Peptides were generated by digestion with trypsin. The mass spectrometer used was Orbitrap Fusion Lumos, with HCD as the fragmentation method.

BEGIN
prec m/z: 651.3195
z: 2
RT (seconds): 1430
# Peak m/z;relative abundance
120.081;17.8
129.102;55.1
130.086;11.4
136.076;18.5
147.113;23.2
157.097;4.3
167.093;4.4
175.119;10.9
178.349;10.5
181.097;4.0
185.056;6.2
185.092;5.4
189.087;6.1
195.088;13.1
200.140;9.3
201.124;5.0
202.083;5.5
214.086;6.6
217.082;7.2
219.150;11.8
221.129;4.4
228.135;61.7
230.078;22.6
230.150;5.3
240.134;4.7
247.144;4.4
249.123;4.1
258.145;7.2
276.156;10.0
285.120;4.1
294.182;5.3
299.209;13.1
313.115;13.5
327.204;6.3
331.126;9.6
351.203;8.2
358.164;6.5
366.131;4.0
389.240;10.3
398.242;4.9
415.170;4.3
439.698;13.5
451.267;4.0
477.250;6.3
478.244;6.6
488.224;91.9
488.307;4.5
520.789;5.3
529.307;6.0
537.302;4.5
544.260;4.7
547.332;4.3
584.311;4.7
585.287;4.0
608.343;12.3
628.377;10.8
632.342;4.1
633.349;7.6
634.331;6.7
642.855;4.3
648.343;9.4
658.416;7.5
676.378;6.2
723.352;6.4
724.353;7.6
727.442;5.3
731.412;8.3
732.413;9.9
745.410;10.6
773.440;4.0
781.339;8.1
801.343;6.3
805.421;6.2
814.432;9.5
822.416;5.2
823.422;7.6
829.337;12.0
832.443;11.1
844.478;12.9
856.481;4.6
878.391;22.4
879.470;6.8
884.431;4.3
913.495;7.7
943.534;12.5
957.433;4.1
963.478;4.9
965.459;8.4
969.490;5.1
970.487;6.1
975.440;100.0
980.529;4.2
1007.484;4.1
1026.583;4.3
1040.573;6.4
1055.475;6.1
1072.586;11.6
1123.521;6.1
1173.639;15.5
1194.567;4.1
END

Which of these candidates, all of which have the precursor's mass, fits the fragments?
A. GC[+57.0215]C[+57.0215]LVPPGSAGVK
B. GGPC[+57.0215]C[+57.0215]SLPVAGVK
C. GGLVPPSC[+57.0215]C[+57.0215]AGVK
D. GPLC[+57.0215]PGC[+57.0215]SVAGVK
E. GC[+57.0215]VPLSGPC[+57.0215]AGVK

Chosen: C (GGLVPPSC[+57.0215]C[+57.0215]AGVK).

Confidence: 0.99
Fragment assignments:
- 129.102: y1-H2O
- 130.086: y1-NH3
- 147.113: y1
- 200.140: a3
- 228.135: b3
- 294.182: int VPP
- 299.209: a4
- 327.204: b4
- 439.698: y8 2+
- 488.224: y9 2+
- 608.343: b7
- 781.339: y7
- 878.391: y8
- 957.433: y9-H2O
- 975.440: y9